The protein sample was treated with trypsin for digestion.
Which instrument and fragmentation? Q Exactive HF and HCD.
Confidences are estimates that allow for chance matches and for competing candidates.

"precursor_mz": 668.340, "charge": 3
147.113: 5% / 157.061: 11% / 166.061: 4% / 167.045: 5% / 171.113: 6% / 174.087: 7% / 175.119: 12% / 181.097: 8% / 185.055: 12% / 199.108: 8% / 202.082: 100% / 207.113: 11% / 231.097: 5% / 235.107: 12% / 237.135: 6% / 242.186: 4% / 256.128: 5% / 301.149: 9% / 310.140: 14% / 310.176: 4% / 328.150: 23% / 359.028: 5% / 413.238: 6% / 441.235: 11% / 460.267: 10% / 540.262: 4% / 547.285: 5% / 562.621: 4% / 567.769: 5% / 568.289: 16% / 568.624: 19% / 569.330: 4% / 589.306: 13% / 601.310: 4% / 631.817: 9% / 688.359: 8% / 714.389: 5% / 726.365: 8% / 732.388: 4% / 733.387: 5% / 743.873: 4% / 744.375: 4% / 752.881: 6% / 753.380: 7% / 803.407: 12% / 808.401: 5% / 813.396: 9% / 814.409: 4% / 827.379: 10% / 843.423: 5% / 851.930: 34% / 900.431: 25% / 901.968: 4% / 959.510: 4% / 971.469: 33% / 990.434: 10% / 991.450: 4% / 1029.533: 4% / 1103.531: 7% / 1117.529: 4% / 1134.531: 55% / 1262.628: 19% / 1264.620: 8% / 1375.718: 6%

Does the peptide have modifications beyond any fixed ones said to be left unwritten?
No.

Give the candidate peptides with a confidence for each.
SNVPTELKYASSHEWVR
Estimated confidence: high, 99%

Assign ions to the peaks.
b2 (202.082); y9 (1134.531); y14^2 (851.930); y8 (971.469); y7 (900.431); internal PTE (328.150); y14^3 isotope (568.624); y10 (1262.628); y14^3 (568.289); internal PTE-H2O (310.140); y4 (589.306); y13^2 (803.407); y1 (175.119); internal YA (235.107); b2-NH3 (185.055); internal PTEL (441.235); internal YA-CO (207.113); y3 (460.267); y6 (813.396); b3 (301.149); y10^2 (631.817); internal PT-H2O (181.097); internal PT (199.108); y5 (726.365); y11^2 (688.359); a2 (174.087); y12^2 isotope (753.380); internal PT-CO (171.113); y11 (1375.718); y12^2 (752.881); y14-NH3^2 (843.423); internal TE (231.097); y9^2 (567.769); internal PTELKY (732.388); internal LK (242.186); internal PTELK (569.330); y15^3 (601.310); y12-H2O^2 isotope (744.375); y12-H2O^2 (743.873)